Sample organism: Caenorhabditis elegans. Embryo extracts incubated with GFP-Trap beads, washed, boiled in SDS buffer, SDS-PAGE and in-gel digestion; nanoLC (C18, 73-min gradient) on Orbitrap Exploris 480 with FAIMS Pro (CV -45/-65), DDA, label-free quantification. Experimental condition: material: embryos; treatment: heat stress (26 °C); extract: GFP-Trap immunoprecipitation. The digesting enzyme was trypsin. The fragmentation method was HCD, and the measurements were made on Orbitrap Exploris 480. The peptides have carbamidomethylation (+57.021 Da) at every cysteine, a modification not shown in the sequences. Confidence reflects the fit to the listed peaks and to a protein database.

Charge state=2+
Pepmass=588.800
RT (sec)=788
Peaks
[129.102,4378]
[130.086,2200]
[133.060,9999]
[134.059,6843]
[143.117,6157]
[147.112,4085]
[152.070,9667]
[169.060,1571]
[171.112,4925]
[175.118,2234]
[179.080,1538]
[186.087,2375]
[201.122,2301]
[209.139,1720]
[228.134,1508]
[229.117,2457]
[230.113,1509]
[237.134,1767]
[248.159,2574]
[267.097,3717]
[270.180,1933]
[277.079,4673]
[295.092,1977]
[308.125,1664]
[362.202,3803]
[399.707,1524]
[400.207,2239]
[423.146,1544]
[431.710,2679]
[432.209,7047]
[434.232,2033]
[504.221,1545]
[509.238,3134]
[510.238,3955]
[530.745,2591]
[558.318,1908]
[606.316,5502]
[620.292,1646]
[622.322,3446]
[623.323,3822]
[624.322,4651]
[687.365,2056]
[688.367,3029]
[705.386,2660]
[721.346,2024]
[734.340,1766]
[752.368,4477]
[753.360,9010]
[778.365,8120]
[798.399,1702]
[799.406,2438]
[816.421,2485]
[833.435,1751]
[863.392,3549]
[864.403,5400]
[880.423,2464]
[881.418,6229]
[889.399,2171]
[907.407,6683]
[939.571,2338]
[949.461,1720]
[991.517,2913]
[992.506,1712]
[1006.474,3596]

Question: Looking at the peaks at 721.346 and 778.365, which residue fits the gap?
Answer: Observed 57.019, residue mass 57.021, matched to glycine (G).

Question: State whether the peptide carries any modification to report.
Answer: Negative.

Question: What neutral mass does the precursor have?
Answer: 1175.585 Da, i.e. (m/z − 1.00728) × 2.

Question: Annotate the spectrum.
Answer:
- 175.118: y1 +R
- 434.232: y4 +SAT
- 620.292: y6 +AD
- 721.346: y7 +T
- 778.365: y8 +G
- 907.407: y9 +E
- 1006.474: y10 +V
- 171.112: b2 +AV
- 270.180: b3 +V
- 889.399: y9-H2O
- 143.117: a2

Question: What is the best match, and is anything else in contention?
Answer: AVVEGTADSATR
Assignment confidence: 90%
Other candidates: none close